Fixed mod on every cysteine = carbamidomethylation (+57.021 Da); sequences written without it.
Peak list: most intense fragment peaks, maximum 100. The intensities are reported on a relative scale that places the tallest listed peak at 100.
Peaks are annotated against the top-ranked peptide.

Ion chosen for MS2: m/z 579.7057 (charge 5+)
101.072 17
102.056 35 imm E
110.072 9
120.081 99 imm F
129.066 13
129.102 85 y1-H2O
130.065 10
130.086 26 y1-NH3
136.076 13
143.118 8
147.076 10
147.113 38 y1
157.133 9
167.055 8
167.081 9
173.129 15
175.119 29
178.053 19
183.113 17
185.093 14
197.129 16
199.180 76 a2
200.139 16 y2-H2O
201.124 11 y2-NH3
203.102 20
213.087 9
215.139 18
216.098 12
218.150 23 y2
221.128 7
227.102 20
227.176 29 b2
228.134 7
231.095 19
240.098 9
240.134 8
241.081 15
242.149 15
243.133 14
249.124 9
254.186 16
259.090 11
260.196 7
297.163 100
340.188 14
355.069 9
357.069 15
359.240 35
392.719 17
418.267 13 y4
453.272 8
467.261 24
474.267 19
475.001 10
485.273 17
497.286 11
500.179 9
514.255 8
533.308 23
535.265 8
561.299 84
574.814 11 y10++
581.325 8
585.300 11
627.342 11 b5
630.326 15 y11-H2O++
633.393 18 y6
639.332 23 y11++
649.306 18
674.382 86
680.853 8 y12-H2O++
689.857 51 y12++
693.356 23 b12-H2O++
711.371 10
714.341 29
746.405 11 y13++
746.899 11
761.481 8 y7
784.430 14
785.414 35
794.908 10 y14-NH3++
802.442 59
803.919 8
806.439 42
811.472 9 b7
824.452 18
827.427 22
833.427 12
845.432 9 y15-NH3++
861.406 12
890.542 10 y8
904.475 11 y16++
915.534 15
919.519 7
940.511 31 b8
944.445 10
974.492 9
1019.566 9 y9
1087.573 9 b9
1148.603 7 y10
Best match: LLEDRIAEFTTNLTEEEEKSKSLAK (confident)
Modifications: none
Formula: C125H208N32O46
Calculated mass: 2893.4920 Da
Mass error: +0.0 ppm
Intensity explained: 37%
Bond coverage: 16 of 24
Taxon: Homo sapiens
Precursor neutral mass: 2893.492 Da
Order not fixed by the main ion series: E3-R5, I6-A7, T10-N12, S20-K21, S22-L23

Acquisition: Sample species: Homo sapiens. Recorded for this sample: material: peripheral blood mononuclear cells; treatment: untreated control; extract: cytoplasmic proteins; method: LC-MS/MS, Q Exactive. Protease for the digest: trypsin. Fragmentation method: HCD.